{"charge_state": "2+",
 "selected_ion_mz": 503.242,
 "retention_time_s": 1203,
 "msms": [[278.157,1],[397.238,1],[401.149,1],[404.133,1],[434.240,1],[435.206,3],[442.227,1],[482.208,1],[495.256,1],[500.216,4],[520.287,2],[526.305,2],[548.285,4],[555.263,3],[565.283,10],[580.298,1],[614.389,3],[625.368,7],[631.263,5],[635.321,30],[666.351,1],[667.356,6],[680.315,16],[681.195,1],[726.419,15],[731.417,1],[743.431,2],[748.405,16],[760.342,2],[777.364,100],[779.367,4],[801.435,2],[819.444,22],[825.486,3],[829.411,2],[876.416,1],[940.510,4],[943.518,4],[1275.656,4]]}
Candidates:
  EVPDMGVMK (prob. 0.99)
Molecular formula: C42H72N10O14S2
Intensity explained: 47%
From protein: Secreted protein (AM587_10004158, W2K8J4)
Species: Phytophthora nicotianae
Order not shown by the fragments: G6-V7, M8-K9
Marked peaks: y2 278.157 | internal-PDMG 401.149 | y4 434.240 | internal-PDMGV 500.216 | y5 565.283 | y6 680.315 | y7-NH3 760.342 | y7 777.364 | y8 876.416
Probable second peptide in the scan: DDGDYDVTVEHLK (3+), giving y5 625.368 | b6 681.195 | y6 726.419 | y7 825.486 | y8 940.510

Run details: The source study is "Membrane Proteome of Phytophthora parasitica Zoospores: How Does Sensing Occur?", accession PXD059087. The sample is from Phytophthora nicotianae. Conditions of this sample: material: zoospore flagella membrane fraction; time: zoospore stage; medium: V8 liquid medium, then 2% water agar for 7 days, zoospores released in water; extract: membrane-enriched (Mem-PER), SDS-PAGE gel band in-gel tryptic digest. The digesting enzyme was trypsin. Acquisition instrument: timsTOF Pro.